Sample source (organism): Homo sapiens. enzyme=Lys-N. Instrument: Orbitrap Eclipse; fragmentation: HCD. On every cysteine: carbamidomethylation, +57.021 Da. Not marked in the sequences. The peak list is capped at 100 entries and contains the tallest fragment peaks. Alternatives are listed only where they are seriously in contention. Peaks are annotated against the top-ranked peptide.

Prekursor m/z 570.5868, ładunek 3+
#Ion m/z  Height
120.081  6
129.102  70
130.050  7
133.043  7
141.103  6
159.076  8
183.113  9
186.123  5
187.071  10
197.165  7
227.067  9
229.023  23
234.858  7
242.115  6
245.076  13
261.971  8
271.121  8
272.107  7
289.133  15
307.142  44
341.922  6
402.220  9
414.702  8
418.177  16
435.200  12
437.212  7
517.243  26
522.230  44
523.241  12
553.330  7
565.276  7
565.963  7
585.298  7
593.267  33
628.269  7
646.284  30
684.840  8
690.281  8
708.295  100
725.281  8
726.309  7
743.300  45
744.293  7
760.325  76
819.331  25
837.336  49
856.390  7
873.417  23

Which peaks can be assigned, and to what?
307.142,y2
435.200,y3
522.230,y4
593.267,y5
708.295,y6
837.336,y7
289.133,b2
402.220,b3
517.243,b4
646.284,b5
760.325,b6
873.417,b7
437.212,b7++
129.102,y1-H2O
418.177,y3-NH3
690.281,y6-H2O
819.331,y7-H2O
271.121,b2-H2O
272.107,b2-NH3
628.269,b5-H2O
743.300,b6-NH3
856.390,b7-NH3
159.076,AS internal
187.071,DA internal
227.067,DE-H2O internal
245.076,DE internal
133.043,Imm-C(cam)

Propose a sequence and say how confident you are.
KCLDENLEDASQCK (prob. 0.99)

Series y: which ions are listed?
y2, y3, y4, y5, y6 and y7.

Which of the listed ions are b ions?
b2, b3, b4, b5, b6 and b7.

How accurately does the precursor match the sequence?
That is an error of -0.6 ppm, since the calculated m/z is 570.5872.

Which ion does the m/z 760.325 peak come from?
m/z: 760.325 | Ion: b6 | Description: the first 6 residues (KCLDEN), charge 1+